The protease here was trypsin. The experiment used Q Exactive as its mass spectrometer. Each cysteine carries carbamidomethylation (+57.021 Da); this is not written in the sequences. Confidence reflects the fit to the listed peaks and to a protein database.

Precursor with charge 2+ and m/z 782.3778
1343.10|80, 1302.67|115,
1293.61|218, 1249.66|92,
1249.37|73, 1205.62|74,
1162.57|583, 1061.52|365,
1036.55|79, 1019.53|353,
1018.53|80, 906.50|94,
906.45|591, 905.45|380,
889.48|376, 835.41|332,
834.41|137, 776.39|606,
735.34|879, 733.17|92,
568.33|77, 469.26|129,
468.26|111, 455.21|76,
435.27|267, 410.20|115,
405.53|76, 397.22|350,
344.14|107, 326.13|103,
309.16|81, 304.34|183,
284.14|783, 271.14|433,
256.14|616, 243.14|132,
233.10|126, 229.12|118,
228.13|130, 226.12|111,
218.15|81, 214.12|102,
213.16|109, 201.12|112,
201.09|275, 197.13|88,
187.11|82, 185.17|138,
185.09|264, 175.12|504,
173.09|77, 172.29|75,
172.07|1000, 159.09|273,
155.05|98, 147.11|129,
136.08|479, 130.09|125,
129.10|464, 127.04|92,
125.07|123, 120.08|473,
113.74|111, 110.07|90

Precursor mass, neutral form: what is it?
The m/z less the proton mass (1.00728), all multiplied by 2, is 1562.741 Da.

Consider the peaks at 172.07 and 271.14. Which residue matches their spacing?
Taking the difference yields 99.07, in agreement with valine (V), residue mass 99.07.

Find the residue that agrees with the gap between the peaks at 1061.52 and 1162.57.
Gap 101.05: threonine (T), residue mass 101.05.

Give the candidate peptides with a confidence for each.
GNVMTGDLPEDFLR (very high)

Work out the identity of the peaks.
{"175.12": "y1", "435.27": "y3", "776.39": "y6", "889.48": "y7", "1061.52": "y9", "1162.57": "y10", "1293.61": "y11", "172.07": "b2", "271.14": "b3", "155.05": "b2-NH3", "243.14": "a3", "455.21": "internal-DLPE", "120.08": "immonium F"}

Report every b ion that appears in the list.
b2 and b3.

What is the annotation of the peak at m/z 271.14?
For m/z 271.14, the assignment is b3: the first 3 residues (GNV), charge 1+.